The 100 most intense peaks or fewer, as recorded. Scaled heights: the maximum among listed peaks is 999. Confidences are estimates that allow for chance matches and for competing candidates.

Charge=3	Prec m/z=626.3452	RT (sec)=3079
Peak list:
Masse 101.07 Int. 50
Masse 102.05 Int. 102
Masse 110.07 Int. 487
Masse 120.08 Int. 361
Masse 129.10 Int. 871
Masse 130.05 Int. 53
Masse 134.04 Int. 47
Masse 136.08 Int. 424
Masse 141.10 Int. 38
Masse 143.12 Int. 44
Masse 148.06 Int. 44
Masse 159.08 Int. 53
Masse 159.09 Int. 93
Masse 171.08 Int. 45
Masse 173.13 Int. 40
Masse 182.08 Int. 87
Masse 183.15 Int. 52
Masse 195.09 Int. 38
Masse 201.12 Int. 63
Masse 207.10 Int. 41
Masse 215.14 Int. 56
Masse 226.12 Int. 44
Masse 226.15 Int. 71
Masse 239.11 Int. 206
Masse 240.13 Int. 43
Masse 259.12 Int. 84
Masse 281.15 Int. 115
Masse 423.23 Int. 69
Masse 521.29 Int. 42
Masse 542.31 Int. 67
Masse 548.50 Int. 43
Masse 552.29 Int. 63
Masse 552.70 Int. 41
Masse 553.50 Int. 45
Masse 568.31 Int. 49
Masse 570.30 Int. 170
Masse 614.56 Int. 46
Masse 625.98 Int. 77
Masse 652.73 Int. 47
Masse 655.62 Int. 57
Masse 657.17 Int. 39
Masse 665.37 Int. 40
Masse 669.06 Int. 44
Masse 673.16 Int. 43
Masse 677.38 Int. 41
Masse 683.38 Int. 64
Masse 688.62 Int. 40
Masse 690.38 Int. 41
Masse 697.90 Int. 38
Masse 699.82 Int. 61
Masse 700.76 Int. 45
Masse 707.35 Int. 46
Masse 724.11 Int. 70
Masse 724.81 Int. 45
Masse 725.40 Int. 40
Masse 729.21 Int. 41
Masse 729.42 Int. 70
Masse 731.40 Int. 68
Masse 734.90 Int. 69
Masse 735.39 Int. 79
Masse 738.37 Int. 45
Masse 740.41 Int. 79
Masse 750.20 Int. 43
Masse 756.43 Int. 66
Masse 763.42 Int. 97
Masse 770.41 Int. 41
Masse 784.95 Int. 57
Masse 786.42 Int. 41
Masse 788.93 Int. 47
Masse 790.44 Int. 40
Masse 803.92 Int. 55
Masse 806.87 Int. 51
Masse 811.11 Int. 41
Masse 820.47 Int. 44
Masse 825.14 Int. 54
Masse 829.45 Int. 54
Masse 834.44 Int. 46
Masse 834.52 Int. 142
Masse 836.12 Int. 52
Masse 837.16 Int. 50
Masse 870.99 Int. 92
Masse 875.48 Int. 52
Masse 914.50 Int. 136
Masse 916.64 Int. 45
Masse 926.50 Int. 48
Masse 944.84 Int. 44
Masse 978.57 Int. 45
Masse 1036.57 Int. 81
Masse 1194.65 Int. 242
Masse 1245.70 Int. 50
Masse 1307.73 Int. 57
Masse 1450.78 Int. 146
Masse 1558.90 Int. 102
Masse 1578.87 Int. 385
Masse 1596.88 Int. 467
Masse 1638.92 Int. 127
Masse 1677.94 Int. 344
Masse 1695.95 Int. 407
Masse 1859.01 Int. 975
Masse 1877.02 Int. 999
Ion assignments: 182.08 -> y1, 281.15 -> y2, 834.52 -> y7, 1036.57 -> y9, 1194.65 -> y11, 1307.73 -> y12, 763.42 -> y14²⁺, 1638.92 -> y15, 239.11 -> b2, 423.23 -> b4, 570.30 -> b5, 683.38 -> b6, 740.41 -> b7, 734.90 -> b14²⁺, 1596.88 -> b15, 1695.95 -> b16, 552.29 -> b5-H2O, 665.37 -> b6-H2O, 1450.78 -> b14-H2O, 1578.87 -> b15-H2O, 790.44 -> b15-NH3²⁺, 1677.94 -> b16-H2O, 542.31 -> a5, 1877.02 -> precursor, 159.08 -> internal-GT, 215.14 -> internal-TI, 110.07 -> imm(H), 120.08 -> imm(F), 136.08 -> imm(Y)
Plausible peptides:
- HTIAFLGTSDGRVLKVY, 0.99
Modifications: none | Matched intensity: 52% | Protein: Plexin-B2 (PLXNB2, G3X755) | Position in protein: 500-516 | Measured neutral mass: 1876.014 Da

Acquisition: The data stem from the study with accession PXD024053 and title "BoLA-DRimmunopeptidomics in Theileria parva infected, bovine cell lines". The analysed material came from Bos taurus. Keep in mind that nobody digested this sample with a protease before measuring it.